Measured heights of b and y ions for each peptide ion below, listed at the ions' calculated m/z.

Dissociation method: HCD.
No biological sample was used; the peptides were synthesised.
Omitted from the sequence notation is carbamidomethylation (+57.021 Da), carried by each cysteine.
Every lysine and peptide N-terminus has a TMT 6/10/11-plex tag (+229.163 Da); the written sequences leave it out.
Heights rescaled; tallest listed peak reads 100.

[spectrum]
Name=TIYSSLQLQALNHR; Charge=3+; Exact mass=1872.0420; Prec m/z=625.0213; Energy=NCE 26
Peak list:
(175.119,32%) [y1]
(305.675,4%) [y5²⁺]
(312.178,12%) [y2]
(369.704,10%) [y6²⁺]
(426.221,25%) [y3]
(444.302,8%) [b2]
(490.275,14%) [y8²⁺]
(539.305,41%) [y4]
(546.817,10%) [y9²⁺]
(590.333,3%) [y10²⁺]
(607.365,17%) [b3]
(610.342,87%) [y5]
(694.397,21%) [b4]
(738.401,100%) [y6]
(781.429,85%) [b5]
(849.972,9%) [b13²⁺]
(851.485,65%) [y7]
(894.513,48%) [b6]
(979.543,23%) [y8]
(1022.572,55%) [b7]
(1135.656,14%) [b8]

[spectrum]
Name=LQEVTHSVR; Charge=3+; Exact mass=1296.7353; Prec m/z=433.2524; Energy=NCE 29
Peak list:
(175.119,12%) [y1]
(249.643,38%) [y4²⁺]
(274.187,5%) [y2]
(300.167,24%) [y5²⁺]
(343.254,13%) [b1]
(349.701,8%) [y6²⁺]
(361.219,46%) [y3]
(469.269,4%) [b6²⁺]
(471.313,34%) [b2]
(498.278,57%) [y4]
(512.785,2%) [b7²⁺]
(599.326,67%) [y5]
(600.355,100%) [b3]
(698.394,6%) [y6]
(699.424,27%) [b4]
(800.472,18%) [b5]
(827.437,2%) [y7]

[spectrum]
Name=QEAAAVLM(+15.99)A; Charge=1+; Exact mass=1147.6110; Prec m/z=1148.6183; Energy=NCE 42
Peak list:
(237.090,2%) [y2]
(358.229,51%) [b1]
(487.271,82%) [b2]
(558.308,81%) [b3]
(629.346,100%) [b4]
(700.383,67%) [b5]
(799.451,14%) [b6]
(912.535,2%) [b7]

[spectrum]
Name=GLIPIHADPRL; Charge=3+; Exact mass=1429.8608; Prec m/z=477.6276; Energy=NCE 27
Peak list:
(354.693,13%) [y6²⁺]
(385.256,99%) [y3]
(400.276,6%) [b2]
(430.781,15%) [b6²⁺]
(459.761,2%) [y8²⁺]
(466.300,5%) [b7²⁺]
(500.283,1%) [y4]
(513.360,31%) [b3]
(523.813,100%) [b8²⁺]
(571.320,7%) [y5]
(610.413,1%) [b4]
(708.379,7%) [y6]
(723.497,19%) [b5]

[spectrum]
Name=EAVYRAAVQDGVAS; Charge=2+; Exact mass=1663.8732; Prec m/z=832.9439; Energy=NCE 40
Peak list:
(106.050,4%) [y1]
(177.087,10%) [y2]
(359.213,27%) [b1]
(430.250,23%) [b2]
(487.257,5%) [y10²⁺]
(495.782,10%) [b7²⁺]
(529.318,35%) [b3]
(545.316,8%) [b8²⁺]
(609.346,14%) [b9²⁺]
(666.859,100%) [b10²⁺]
(692.382,16%) [b4]
(695.370,69%) [b11²⁺]
(744.904,15%) [b12²⁺]
(780.423,6%) [b13²⁺]
(1089.625,4%) [b8]
(1235.638,5%) [y12]
(1306.675,8%) [y13]
(1332.711,5%) [b10]
(1389.732,4%) [b11]

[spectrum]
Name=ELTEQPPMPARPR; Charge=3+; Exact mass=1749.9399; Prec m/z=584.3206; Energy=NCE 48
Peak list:
(175.119,19%) [y1]
(272.172,27%) [y2]
(298.685,17%) [y5²⁺]
(359.213,100%) [b1]
(364.205,3%) [y6²⁺]
(412.732,11%) [y7²⁺]
(461.258,5%) [y8²⁺]
(472.297,78%) [b2]
(499.310,5%) [y4]
(573.345,70%) [b3]
(596.363,26%) [y5]
(702.387,66%) [b4]
(727.403,6%) [y6]
(824.456,20%) [y7]
(830.446,26%) [b5]
(921.509,7%) [y8]

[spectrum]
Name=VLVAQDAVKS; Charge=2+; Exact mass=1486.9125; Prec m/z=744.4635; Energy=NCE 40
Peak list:
(329.239,100%) [b1]
(442.323,64%) [b2]
(463.308,26%) [y2]
(541.391,30%) [b3]
(562.376,8%) [y3]
(612.428,13%) [b4]
(633.413,21%) [y4]
(691.942,3%) [b9²⁺]
(740.487,5%) [b5]
(748.440,7%) [y5]
(855.514,17%) [b6]
(876.499,5%) [y6]
(926.551,9%) [b7]
(947.536,11%) [y7]
(1025.619,4%) [b8]
(1046.604,5%) [y8]
(1159.688,5%) [y9]

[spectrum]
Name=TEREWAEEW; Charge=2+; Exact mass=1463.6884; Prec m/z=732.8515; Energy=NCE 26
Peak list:
(205.097,17%) [y1]
(334.140,3%) [y2]
(373.206,7%) [b4²⁺]
(460.260,9%) [b2]
(466.245,8%) [b5²⁺]
(501.764,8%) [b6²⁺]
(566.285,46%) [b7²⁺]
(616.362,5%) [b3]
(630.807,100%) [b8²⁺]
(720.299,4%) [y5]
(745.404,10%) [b4]
(931.484,4%) [b5]
(1002.521,7%) [b6]
(1005.442,8%) [y7]
(1131.563,11%) [b7]
(1134.485,5%) [y8]
(1260.606,13%) [b8]

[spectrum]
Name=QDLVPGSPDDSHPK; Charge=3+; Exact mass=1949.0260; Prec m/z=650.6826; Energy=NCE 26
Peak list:
(237.168,1%) [y2²⁺]
(305.697,11%) [y3²⁺]
(349.213,17%) [y4²⁺]
(358.229,2%) [b1]
(376.276,5%) [y1]
(406.727,10%) [y5²⁺]
(473.256,10%) [b2]
(473.328,100%) [y2]
(512.767,24%) [y7²⁺]
(556.283,5%) [y8²⁺]
(586.340,11%) [b3]
(610.387,3%) [y3]
(633.320,47%) [y10²⁺]
(682.854,3%) [y11²⁺]
(685.408,56%) [b4]
(697.419,3%) [y4]
(739.360,39%) [b12²⁺]
(796.910,3%) [y13²⁺]
(812.446,2%) [y5]
(839.482,3%) [b6]
(926.514,14%) [b7]
(1024.526,5%) [y7]
(1138.594,5%) [b9]
(1168.580,2%) [y9]
(1253.621,10%) [b10]
(1265.632,6%) [y10]
(1340.653,12%) [b11]

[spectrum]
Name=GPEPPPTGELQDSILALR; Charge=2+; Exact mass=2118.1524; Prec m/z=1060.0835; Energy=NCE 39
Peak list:
(175.119,17%) [y1]
(287.192,32%) [b1]
(288.203,4%) [y2]
(359.240,4%) [y3]
(384.244,9%) [b2]
(472.324,5%) [y4]
(513.287,100%) [b3]
(585.408,3%) [y5]
(610.340,20%) [b4]
(672.440,55%) [y6]
(706.891,4%) [y13²⁺]
(707.393,5%) [b5]
(755.417,22%) [y14²⁺]
(787.467,5%) [y7]
(803.944,9%) [y15²⁺]
(804.445,5%) [b6]
(905.493,3%) [b7]
(915.526,4%) [y8]
(962.514,2%) [b8]
(1028.610,8%) [y9]
(1091.557,7%) [b9]
(1157.652,2%) [y10]
(1204.641,5%) [b10]
(1214.674,5%) [y11]
(1315.722,3%) [y12]
(1412.774,12%) [y13]
(1447.727,4%) [b12]
(1509.827,12%) [y14]
(1534.759,1%) [b13]
(1606.880,25%) [y15]
(1832.975,2%) [y17]

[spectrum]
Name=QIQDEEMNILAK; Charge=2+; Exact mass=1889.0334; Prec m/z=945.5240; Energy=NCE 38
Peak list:
(358.229,100%) [b1]
(376.276,76%) [y1]
(447.313,56%) [y2]
(471.313,37%) [b2]
(560.397,45%) [y3]
(599.371,21%) [b3]
(673.481,15%) [y4]
(714.398,52%) [b4]
(787.524,16%) [y5]
(843.441,19%) [b5]
(918.564,12%) [y6]
(972.484,37%) [b6]
(1047.607,7%) [y7]
(1103.524,14%) [b7]
(1176.650,12%) [y8]
(1217.567,32%) [b8]
(1291.677,8%) [y9]
(1330.651,13%) [b9]
(1419.735,4%) [y10]
(1443.735,5%) [b10]
(1514.772,6%) [b11]
(1532.819,5%) [y11]

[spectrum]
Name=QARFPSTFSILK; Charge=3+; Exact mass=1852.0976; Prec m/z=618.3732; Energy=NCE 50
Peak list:
(120.081,100%) [immonium F]
(293.187,26%) [b3²⁺]
(358.229,52%) [b1]
(366.721,3%) [b4²⁺]
(376.276,54%) [y1]
(415.248,1%) [b5²⁺]
(429.266,33%) [b2]
(458.764,3%) [b6²⁺]
(489.360,41%) [y2]
(509.288,6%) [b7²⁺]
(582.822,5%) [b8²⁺]
(585.367,10%) [b3]
(602.444,8%) [y3]
(626.338,5%) [b9²⁺]
(689.476,11%) [y4]
(732.435,3%) [b4]
(916.520,3%) [b6]
(1017.568,2%) [b7]
(1121.677,1%) [y8]
(1164.636,2%) [b8]
(1251.668,3%) [b9]

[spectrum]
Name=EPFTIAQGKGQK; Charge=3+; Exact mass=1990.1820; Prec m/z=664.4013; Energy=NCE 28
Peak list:
(359.213,97%) [b1]
(376.276,10%) [y1]
(456.266,2%) [b2]
(459.810,6%) [y4²⁺]
(488.321,14%) [y5²⁺]
(504.334,3%) [y2]
(552.351,15%) [y6²⁺]
(561.356,11%) [y3]
(587.869,18%) [y7²⁺]
(603.334,4%) [b3]
(644.411,10%) [y8²⁺]
(694.935,10%) [y9²⁺]
(704.382,9%) [b4]
(715.924,12%) [b9²⁺]
(744.435,3%) [b10²⁺]
(768.469,3%) [y10²⁺]
(808.464,8%) [b11²⁺]
(816.995,100%) [y11²⁺]
(888.503,4%) [b6]
(975.635,4%) [y5]
(1016.561,3%) [b7]
(1103.694,2%) [y6]

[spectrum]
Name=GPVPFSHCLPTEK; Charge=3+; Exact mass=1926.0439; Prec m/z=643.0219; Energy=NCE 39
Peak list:
(287.192,3%) [b1]
(352.213,7%) [y4²⁺]
(376.276,19%) [y1]
(384.244,1%) [b2]
(476.266,16%) [b7²⁺]
(483.313,45%) [b3]
(505.318,11%) [y2]
(556.281,22%) [b8²⁺]
(557.300,5%) [y7²⁺]
(606.366,14%) [y3]
(612.823,3%) [b9²⁺]
(703.419,100%) [y4]
(722.876,2%) [y10²⁺]
(727.434,22%) [b5]
(814.466,45%) [b6]
(816.503,19%) [y5]
(951.525,5%) [b7]
(976.534,9%) [y6]
(1111.556,1%) [b8]